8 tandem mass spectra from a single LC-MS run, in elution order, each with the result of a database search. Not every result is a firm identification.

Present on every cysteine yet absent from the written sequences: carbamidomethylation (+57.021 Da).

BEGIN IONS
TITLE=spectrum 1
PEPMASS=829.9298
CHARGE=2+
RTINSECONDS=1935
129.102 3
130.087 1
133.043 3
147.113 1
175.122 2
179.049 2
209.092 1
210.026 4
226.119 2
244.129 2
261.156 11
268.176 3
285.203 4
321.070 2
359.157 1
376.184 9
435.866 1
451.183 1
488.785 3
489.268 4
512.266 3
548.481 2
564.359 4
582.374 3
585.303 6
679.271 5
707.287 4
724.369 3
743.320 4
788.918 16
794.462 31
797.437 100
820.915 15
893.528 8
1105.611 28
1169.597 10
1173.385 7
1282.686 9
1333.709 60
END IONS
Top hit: KRPLSPDVM[+15.9949]EIDNK via the M+1 peak [secure, 99%]
Modified residues: oxidation on M9 | Backbone bonds with an ion: 8 of 13 | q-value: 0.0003 | Protein's organism: Chlamydomonas reinhardtii
Fragment annotation: y1-H2O at 129.102, y1-NH3 at 130.087, y1 at 147.113, y2-NH3 at 244.129, y2 at 261.156, b2-NH3 at 268.176, b2 at 285.203, y3-NH3 at 359.157, y3 at 376.184, y4 at 489.268, b9-NH3^2 at 512.266, b5-H2O at 564.359, b5 at 582.374, b10^2 at 585.303, b7 at 794.462, precursor-CH4SO^2 at 797.437, precursor-NH3^2 at 820.915, b8 at 893.528, b10 at 1169.597, b11 at 1282.686, b12-CH4SO at 1333.709

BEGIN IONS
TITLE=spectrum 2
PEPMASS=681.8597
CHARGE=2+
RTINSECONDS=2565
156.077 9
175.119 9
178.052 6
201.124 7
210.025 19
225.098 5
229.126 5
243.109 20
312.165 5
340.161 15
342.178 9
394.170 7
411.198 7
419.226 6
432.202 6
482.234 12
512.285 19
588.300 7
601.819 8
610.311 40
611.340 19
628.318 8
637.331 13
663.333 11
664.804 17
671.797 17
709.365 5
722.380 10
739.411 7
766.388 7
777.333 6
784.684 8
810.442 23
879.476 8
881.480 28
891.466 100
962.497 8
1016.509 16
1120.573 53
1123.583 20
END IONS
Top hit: AAPGGQAAQVGLVSH [secure, 99%]
Modified residues: none | Backbone bonds with an ion: 9 of 14 | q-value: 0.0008 | Protein's organism: Chlamydomonas reinhardtii
Fragment annotation: y1 at 156.077, y2-H2O at 225.098, y2 at 243.109, internal-PGGQ at 340.161, y3 at 342.178, internal-PGGQA at 411.198, b6 at 482.234, y5 at 512.285, y13-H2O^2 at 601.819, y6 at 611.340, y14-H2O^2 at 637.331, y7-NH3 at 722.380, y7 at 739.411, y8 at 810.442, y9 at 881.480, y12 at 1123.583

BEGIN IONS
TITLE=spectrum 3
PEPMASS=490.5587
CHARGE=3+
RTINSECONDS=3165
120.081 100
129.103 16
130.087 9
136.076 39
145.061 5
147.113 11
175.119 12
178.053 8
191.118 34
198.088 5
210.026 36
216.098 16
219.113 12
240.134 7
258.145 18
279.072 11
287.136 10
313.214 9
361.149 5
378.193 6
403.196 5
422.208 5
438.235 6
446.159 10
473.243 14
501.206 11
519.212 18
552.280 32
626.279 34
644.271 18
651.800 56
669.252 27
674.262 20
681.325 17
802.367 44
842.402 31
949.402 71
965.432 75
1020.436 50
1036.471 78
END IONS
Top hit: FASGAAYVEGGYQK + a sodium ion in place of a proton (+21.982 Da) (site open) [probable, 90%]
Protein's organism: Chlamydomonas reinhardtii
Fragment annotation: F immonium at 120.081, y1-H2O at 129.103, y1-NH3 at 130.087, Y immonium at 136.076, internal-SG at 145.061, y1 at 147.113, a2 at 191.118, internal-ASG-H2O at 198.088, internal-ASG at 216.098, b2 at 219.113, y2-NH3 at 258.145, internal-ASGA at 287.136, y3 at 438.235, y5 at 552.280, y12^2 at 626.279, y7 at 802.367, y8 at 965.432, y9 at 1036.471

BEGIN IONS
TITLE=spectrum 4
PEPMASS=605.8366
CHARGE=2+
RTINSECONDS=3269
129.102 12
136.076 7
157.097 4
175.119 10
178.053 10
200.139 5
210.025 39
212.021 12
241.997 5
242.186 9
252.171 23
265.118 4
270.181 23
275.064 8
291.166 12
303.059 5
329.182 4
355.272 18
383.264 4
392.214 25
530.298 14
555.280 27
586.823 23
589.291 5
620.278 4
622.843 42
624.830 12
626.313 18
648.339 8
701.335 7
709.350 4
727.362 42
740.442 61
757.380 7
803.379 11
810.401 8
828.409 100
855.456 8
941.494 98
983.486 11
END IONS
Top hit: K[+27.9949]ILTTAYTGSK [probable, 85%]
Modified residues: formylation on K1 | Backbone bonds with an ion: 7 of 10 | Protein's organism: Chlamydomonas reinhardtii
Fragment annotation: a1 at 129.102, Y immonium at 136.076, a2 at 242.186, b2-H2O at 252.171, internal-YT at 265.118, b2 at 270.181, y3 at 291.166, a3 at 355.272, b3 at 383.264, y4 at 392.214, y5 at 555.280, y6 at 626.313, y7-H2O at 709.350, y7 at 727.362, y8-H2O at 810.401, y8 at 828.409, y9 at 941.494

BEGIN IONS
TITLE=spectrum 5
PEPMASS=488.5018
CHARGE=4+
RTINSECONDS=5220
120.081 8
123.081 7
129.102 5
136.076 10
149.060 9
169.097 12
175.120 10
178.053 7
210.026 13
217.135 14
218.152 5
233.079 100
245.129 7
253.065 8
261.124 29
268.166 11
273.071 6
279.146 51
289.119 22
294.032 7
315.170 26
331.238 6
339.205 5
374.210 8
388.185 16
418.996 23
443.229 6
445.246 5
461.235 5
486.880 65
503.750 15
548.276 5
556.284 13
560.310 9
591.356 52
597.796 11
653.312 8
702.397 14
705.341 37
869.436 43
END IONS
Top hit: LAPFLSQTSHNFW[+31.9898]SKR [outside chance, 35%]
Fragment annotation: F immonium at 120.081, y1 at 175.120, y7^2 at 503.750, y9^2 at 597.796, y10-NH3^2 at 653.312, y11^2 at 705.341, y6 at 869.436

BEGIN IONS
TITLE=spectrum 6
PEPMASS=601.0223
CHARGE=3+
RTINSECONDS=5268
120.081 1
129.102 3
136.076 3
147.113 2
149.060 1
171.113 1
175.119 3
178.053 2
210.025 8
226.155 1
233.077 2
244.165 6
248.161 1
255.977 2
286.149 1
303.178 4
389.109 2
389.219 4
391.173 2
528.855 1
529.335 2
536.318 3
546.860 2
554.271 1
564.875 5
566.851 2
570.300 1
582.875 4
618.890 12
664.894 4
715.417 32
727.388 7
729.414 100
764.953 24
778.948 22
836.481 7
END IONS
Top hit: TGIRFLLSNRVAEVPK via the M+1 peak [probable, 90%]
Modified residues: none | Backbone bonds with an ion: 5 of 15 | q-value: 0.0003 | Protein's organism: Chlamydomonas reinhardtii
Fragment annotation: F immonium at 120.081, y1-H2O at 129.102, y1 at 147.113, internal-GI at 171.113, y2-H2O at 226.155, y2 at 244.165, b12^2 at 664.894, b13^2 at 729.414, y13^2 at 764.953, b14^2 at 778.948

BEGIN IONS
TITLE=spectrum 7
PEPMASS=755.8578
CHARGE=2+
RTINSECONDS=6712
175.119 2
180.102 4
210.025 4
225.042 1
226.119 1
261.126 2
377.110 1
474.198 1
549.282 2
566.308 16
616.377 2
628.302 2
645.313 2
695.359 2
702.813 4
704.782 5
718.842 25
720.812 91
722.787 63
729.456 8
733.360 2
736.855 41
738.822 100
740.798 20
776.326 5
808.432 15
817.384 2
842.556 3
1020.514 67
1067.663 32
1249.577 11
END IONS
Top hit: LM[+15.9949]NDPDLEPFFR via the M+1 peak [secure, 99%]
Modified residues: oxidation on M2 | Backbone bonds with an ion: 5 of 11 | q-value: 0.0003
Fragment annotation: y1 at 175.119, b2 at 261.126, internal-M[+15.9949]ND at 377.110, y4-NH3 at 549.282, y4 at 566.308, y6 at 808.432, y8 at 1020.514, y10 at 1249.577

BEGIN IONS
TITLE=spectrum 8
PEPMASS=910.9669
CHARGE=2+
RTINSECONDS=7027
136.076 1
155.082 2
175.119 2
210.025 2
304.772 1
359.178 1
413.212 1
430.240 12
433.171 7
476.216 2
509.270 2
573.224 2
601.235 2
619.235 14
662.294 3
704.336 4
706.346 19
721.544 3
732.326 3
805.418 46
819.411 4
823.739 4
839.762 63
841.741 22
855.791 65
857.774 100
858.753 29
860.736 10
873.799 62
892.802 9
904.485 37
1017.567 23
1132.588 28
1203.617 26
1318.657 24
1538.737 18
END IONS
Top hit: IAPGYDADLVVFEPASR via the M+1 peak [secure, 99%]
Modified residues: none | Backbone bonds with an ion: 10 of 16 | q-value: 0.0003 | Protein's organism: Chlamydomonas reinhardtii
Fragment annotation: Y immonium at 136.076, y1 at 175.119, y4-NH3 at 413.212, y4 at 430.240, internal-PGYD at 433.171, internal-PGYDAD at 619.235, y6 at 706.346, y7 at 805.418, y8 at 904.485, y9 at 1017.567, y10 at 1132.588, y11 at 1203.617, y12 at 1318.657, y14 at 1538.737

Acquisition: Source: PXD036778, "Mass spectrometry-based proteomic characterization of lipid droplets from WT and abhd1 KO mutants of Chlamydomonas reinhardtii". Species: Chlamydomonas reinhardtii. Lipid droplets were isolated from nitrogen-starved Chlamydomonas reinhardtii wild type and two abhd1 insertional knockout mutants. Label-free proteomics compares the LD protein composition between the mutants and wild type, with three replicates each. Sample details: material: isolated lipid droplets; treatment: nitrogen starvation; genotype: abhd1-1 knockout. Peptides were generated by digestion with trypsin. Instrument for these spectra: Q Exactive HF.